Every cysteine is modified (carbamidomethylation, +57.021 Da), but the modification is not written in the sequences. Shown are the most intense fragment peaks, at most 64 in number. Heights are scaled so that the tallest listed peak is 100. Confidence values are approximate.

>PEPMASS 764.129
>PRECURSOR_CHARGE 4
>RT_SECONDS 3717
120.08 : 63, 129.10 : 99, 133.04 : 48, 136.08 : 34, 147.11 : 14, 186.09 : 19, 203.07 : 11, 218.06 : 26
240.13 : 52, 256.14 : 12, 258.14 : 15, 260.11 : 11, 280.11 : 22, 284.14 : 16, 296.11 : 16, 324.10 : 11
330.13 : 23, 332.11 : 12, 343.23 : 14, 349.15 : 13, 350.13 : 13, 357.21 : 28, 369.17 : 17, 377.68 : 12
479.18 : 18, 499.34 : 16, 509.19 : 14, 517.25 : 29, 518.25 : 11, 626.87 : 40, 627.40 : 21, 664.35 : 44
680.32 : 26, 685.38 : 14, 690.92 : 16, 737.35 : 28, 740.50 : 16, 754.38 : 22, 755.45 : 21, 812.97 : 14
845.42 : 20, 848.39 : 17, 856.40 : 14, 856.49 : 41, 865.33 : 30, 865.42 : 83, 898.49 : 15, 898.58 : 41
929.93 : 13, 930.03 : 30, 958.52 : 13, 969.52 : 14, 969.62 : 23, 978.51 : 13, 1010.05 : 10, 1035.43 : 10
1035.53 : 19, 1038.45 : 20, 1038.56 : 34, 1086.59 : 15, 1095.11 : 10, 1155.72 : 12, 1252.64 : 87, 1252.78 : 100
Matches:
- KEVCYGQLGCFSDEKPWAGTLQRPVK: probable
PTMs: only the fixed ones
Elemental formula: C135H209N37O40S2
Monoisotopic mass: 3052.4899 Da
Matched intensity: 32%
Source protein: Pancreatic lipase-related protein 2 (PNLIPRP2, P54317)
Protein positions: 18-43
Organism: Homo sapiens
Annotated peaks: 120.08 imm(F), 129.10 y1-H2O, 133.04 imm(C(cam)), 136.08 imm(Y), 147.11 y1, 240.13 b2-H2O, 258.14 b2, 332.11 int SDE, 343.23 y3, 349.15 int YGQ, 350.13 int FSD, 357.21 b3, 369.17 b6++, 479.18 int FSDE, 499.34 y4, 517.25 b4, 518.25 b9++, 627.40 y5

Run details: The material is from Homo sapiens. Sample conditions: clinical group: histologically normal; time: adult; material: pancreas; extract: SDS-PAGE gel protein fractionation; method: gel fractionation, LTQ Orbitrap Elite; fraction: 13. Frag. method: HCD.